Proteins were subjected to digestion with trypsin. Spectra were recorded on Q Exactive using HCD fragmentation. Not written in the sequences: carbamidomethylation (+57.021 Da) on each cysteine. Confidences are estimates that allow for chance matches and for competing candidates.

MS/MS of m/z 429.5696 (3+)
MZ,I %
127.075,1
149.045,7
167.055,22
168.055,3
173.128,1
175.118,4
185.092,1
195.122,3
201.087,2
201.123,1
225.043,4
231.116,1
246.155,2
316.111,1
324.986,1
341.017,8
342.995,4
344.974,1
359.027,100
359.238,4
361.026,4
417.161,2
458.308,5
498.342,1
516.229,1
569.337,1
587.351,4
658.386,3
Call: VTDAEIAEVLAR (high, 90%)
Elemental formula: C55H95N15O20 | Error: -0.6 ppm | Matched intensity: 14% | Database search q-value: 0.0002 | Measured neutral mass: 1285.687 Da
Peak labels:
173.128  a2
175.118  y1
201.123  b2
246.155  y2
359.238  y3
458.308  y4
516.229  b5
569.337  y5-H2O
587.351  y5
658.386  y6